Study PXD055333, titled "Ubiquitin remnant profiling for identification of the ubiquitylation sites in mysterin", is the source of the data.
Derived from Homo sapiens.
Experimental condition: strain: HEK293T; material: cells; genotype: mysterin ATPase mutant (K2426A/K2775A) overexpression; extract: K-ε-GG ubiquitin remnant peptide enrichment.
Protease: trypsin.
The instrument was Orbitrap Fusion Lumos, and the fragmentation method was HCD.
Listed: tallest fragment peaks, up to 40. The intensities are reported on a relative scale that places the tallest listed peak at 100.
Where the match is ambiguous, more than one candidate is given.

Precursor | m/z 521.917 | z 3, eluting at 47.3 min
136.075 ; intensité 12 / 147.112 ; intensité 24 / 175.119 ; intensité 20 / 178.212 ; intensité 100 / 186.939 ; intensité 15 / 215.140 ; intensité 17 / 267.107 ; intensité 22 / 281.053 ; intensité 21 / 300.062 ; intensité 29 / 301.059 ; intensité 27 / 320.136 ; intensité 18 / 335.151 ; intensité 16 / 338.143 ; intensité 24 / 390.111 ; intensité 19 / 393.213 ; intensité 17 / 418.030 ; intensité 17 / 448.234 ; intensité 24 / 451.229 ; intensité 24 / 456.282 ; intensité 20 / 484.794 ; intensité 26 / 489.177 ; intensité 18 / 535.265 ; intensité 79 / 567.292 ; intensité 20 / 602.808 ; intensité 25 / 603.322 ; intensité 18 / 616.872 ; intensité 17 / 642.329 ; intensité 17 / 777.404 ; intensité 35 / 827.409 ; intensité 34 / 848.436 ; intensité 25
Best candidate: C[Carbamidomethyl]NDVINAK[GG]SIC[Carbamidomethyl]R (confident, 99%)
Molecular formula: C61H106N22O22S2
Share of listed intensity explained: 30%
Backbone bonds with an ion: 8 of 11
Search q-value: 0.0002
Protein: WD repeat and HMG-box DNA-binding protein 1 (WDHD1, O75717)
Position in protein: 180-191
Taxon: Homo sapiens
Residues whose order the peaks leave open: C1-D3, I5-N6
Fragment annotation:
y4	535.265
y5	777.404
y6	848.436
y3	448.234
y1	175.119
b3	390.111
b4	489.177
y2	335.151